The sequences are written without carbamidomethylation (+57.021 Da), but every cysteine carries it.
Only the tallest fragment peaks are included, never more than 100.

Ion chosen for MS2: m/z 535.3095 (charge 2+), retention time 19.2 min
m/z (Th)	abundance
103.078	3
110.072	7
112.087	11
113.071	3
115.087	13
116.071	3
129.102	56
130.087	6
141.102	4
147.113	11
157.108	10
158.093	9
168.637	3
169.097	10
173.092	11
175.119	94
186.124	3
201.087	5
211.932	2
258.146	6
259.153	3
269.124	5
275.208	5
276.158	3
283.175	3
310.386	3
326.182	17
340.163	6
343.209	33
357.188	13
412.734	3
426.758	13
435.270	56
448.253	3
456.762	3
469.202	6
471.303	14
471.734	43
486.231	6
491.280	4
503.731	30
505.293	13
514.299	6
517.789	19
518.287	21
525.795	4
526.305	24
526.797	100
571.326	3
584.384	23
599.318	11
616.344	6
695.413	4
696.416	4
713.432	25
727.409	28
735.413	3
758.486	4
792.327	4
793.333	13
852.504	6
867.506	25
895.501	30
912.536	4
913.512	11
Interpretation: AERELKPAR (99%)
Molecular formula: C45H80N16O14; Monoisotopic mass: 1068.6040 Da; Mass error: +0.4 ppm; Intensity explained: 64%; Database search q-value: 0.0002; Source protein: ATP synthase F(1) complex subunit gamma, mitochondrial (ATP5F1C, P36542); Protein's organism: Homo sapiens; Order taken from the database: A1-E2
Fragment annotation: precursor-NH3^2 (526.80) | y1 (175.12) | y7^2 (435.27) | y3 (343.21) | b8 (895.50) | b6 (727.41) | y6 (713.43) | a8 (867.51) | precursor-H2O^2 (526.31) | y5 (584.38) | y3-NH3 (326.18) | y4 (471.30) | b3 (357.19) | y7-NH3^2 (426.76) | a2 (173.09) | immonium R-NH3 (112.09) | b5 (599.32) | internal-PA (169.10) | y1-H2O (157.11) | y1-NH3 (158.09) | b4-NH3 (469.20) | y7-NH3 (852.50) | b3-NH3 (340.16) | b4 (486.23) | b2 (201.09) | internal-PA-CO (141.10) | y8-NH3^2 (491.28) | b8^2 (448.25) | b7^2 (412.73)

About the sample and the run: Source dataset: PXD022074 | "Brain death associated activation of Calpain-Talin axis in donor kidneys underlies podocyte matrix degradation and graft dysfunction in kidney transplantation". Sample source (organism): Homo sapiens. Recorded for this sample: run type: fraction series; material: kidney cortex biopsy, pooled; fraction: gel slice 17. Proteins were subjected to digestion with trypsin. Recorded on Q Exactive HF.